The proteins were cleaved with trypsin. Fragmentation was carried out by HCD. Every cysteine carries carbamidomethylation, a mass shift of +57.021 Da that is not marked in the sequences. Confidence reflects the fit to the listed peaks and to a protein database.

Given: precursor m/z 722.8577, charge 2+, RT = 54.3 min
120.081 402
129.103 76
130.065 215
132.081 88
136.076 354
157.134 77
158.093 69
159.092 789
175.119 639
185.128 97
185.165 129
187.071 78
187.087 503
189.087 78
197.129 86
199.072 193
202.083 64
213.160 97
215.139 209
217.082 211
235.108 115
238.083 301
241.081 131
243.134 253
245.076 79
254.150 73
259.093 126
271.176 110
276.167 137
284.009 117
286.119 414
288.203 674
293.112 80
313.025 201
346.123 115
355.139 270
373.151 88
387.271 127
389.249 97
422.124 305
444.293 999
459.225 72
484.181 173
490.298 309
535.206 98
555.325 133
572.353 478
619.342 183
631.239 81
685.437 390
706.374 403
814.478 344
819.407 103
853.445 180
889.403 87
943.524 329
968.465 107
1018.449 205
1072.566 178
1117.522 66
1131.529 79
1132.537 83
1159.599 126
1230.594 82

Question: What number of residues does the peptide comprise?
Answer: Residue count: 12.

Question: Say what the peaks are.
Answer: {"158.09": "y1-NH3", "159.09": "immonium W", "175.12": "y1", "185.17": "internal VL-CO", "189.09": "internal SE-CO", "199.07": "internal SE-H2O", "213.16": "internal VL", "215.14": "internal EL-CO", "217.08": "internal SE", "241.08": "internal EE-H2O", "243.13": "internal EL", "259.09": "internal EE", "271.18": "y2-NH3", "286.12": "b2", "288.20": "y2", "346.12": "internal SEE", "355.14": "b3-H2O", "373.15": "b3", "387.27": "y3", "444.29": "y4", "484.18": "b4-H2O", "555.33": "y5-NH3", "572.35": "y5", "631.24": "b5", "685.44": "y6", "814.48": "y7", "943.52": "y8", "1072.57": "y9", "1159.60": "y10"}

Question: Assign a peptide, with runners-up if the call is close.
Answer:
1) [Acetyl]-GWSEEELQGVLR [0.99]

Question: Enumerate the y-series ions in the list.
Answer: y1, y2, y3, y4, y5, y6, y7, y8, y9 and y10.